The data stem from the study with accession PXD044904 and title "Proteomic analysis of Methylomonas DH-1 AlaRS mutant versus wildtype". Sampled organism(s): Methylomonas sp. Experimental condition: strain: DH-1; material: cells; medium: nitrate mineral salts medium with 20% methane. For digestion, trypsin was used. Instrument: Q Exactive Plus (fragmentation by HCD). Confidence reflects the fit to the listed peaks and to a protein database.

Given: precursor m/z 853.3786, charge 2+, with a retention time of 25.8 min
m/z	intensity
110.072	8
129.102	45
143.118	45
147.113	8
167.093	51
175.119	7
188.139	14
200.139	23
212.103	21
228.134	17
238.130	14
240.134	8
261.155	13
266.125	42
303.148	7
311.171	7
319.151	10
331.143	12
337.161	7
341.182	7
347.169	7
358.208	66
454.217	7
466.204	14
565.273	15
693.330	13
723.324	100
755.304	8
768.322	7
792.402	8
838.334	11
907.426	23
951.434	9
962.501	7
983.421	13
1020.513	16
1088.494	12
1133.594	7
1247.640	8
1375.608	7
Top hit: (+57.02)-LC(+57.02)ATDHLDPFGSC(+57.02)R - 40%
Annotated peaks:
110.072	8	imm(H)
129.102	45	?
143.118	45	a1
147.113	8	?
167.093	51	?
175.119	7	y1
188.139	14	?
200.139	23	?
212.103	21	?
228.134	17	?
238.130	14	?
240.134	8	?
261.155	13	?
266.125	42	?
303.148	7	a2
311.171	7	?
319.151	10	?
331.143	12	b2
337.161	7	?
341.182	7	?
347.169	7	?
358.208	66	?
454.217	7	?
466.204	14	?
565.273	15	?
693.330	13	?
723.324	100	y6
755.304	8	?
768.322	7	y13^2+
792.402	8	?
838.334	11	?
907.426	23	?
951.434	9	y8
962.501	7	?
983.421	13	b8
1020.513	16	?
1088.494	12	y9
1133.594	7	?
1247.640	8	?
1375.608	7	y12